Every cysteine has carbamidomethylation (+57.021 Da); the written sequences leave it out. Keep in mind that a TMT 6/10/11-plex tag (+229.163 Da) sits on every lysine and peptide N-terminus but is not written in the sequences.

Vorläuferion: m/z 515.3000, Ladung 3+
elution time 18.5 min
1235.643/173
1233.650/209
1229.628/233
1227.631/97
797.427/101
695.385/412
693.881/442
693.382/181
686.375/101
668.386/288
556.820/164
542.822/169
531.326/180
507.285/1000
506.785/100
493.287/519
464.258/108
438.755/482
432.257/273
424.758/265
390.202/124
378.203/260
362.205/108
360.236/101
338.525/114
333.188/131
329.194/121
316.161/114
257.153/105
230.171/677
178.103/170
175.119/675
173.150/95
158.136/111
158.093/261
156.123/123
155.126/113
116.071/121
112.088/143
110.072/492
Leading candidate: CKEHVVGTR
ID confidence: very strong
Calculated monoisotopic mass: 1542.8706 Da | Error: +4.9 ppm | Matched intensity: 54% | Cleavages seen: 7 of 8 | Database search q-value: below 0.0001 | Protein match: Laminin subunit beta-2 (Lamb2, Q61292) | Taxon: Mus musculus
Fragment ions: y1 (175.119), y3 (333.188), y4 (432.257), y5 (531.326), y6 (668.386), y7 (797.427), b1 (390.202), b3++ (438.755), b4++ (507.285), b5++ (556.820), y1-NH3 (158.093), y3-NH3 (316.161), a1 (362.205), imm. H (110.072), imm. R-NH3 (112.088), intact tag (230.171)

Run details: Sample organism: Mus musculus. Conditions of this sample: material: skeletal muscle. The sample was digested using trypsin. Acquisition instrument: Q Exactive HF.